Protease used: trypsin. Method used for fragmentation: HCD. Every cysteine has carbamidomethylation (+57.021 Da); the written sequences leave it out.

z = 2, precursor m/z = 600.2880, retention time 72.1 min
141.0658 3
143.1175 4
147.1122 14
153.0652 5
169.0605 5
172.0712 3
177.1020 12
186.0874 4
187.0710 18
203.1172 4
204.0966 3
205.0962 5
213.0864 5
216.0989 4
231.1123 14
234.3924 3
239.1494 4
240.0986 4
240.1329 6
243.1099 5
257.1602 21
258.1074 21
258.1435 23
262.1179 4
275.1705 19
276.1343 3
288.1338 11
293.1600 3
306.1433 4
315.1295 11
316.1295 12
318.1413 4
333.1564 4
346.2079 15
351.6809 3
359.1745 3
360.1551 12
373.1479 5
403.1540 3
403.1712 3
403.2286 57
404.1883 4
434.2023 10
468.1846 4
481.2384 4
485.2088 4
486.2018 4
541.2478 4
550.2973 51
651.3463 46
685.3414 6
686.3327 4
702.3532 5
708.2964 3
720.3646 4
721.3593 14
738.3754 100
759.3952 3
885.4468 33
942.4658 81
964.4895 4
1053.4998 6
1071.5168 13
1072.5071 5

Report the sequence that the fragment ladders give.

The precursor's neutral mass is 1198.561 Da, given m/z 600.2880 and charge 2+.

For the y series, read from the C-terminus and start from water plus a proton (19.018):
y1 147.1122: +128.0944 = K
y2 275.1705: +128.0583 = Q
y3 346.2079: +71.0374 = A
y4 403.2286: +57.0207 = G
y5 550.2973: +147.0687 = F
y6 651.3463: +101.0490 = T
y7 738.3754: +87.0291 = S
y8 885.4468: +147.0714 = F
y9 942.4658: +57.0190 = G
y10 1071.5168: +129.0510 = E
From the final y ion to the full peptide (MH+): 128.05 = a mass that would fit Q, or A + G

In the b series, reading runs from the N-terminus and begins at a proton (1.007):
b? 258.1074: +257.1001 = a mass that would fit A + W, or C(+57.02) + P, or E + Q
b? 315.1295: +57.0221 = G

Reading, N- to C-terminus: [128.05]EGFSTFGAQK (unresolved stretches are given as masses).

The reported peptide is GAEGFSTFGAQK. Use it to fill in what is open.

GA weighs 128.059, for the gap of 128.05.
Peptide mass: 1198.562 Da (calculated).

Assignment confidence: 99%
Peak labels: 147.1122 y1, 169.0605 EG-H2O internal, 177.1020 GF-CO internal, 187.0710 EG internal, 205.0962 GF internal, 240.0986 b3-H2O, 257.1602 y2-H2O, 258.1074 b3, 258.1435 y2-NH3, 275.1705 y2, 276.1343 FGA internal, 288.1338 TFG-H2O internal, 306.1433 TFG internal, 315.1295 b4, 346.2079 y3, 403.2286 y4, 550.2973 y5, 651.3463 y6, 720.3646 y7-H2O, 738.3754 y7, 885.4468 y8, 942.4658 y9, 1053.4998 y10-H2O, 1071.5168 y10